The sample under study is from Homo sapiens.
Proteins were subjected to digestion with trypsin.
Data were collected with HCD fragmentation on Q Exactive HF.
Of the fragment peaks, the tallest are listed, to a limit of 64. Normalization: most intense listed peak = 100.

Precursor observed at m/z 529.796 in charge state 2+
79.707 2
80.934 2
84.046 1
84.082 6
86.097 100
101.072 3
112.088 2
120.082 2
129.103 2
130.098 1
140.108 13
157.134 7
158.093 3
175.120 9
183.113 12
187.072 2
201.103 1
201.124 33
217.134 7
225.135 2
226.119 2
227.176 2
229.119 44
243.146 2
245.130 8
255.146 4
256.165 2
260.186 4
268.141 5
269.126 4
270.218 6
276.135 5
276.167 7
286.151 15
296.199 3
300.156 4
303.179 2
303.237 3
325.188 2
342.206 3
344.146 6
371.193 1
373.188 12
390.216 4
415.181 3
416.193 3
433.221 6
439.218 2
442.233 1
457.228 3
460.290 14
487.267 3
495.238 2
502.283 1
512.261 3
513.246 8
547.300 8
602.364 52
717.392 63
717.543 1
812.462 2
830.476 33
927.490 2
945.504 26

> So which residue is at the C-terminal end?
Arginine [R].

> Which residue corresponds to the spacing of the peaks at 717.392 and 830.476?
Peak-to-peak difference 113.084; matches leucine or isoleucine (L/I), residue mass 113.084.

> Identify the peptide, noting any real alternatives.
- LDLDAAK[+56.0262]TR, 0.90

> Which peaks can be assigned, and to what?
- 175.120: y1
- 276.167: y2
- 460.290: y3
- 602.364: y5
- 717.392: y6
- 830.476: y7
- 945.504: y8
- 229.119: b2
- 342.206: b3
- 457.228: b4
- 158.093: y1-NH3
- 812.462: y7-H2O
- 927.490: y8-H2O
- 439.218: b4-H2O
- 201.124: a2
- 187.072: internal DA
- 256.165: internal AK[+56.0262]
- 300.156: internal LDA
- 344.146: internal DLD
- 371.193: internal LDAA
- 415.181: internal DLDA
- 442.233: internal DAAK[+56.0262]
- 86.097: immonium L/I
- 112.088: immonium R-NH3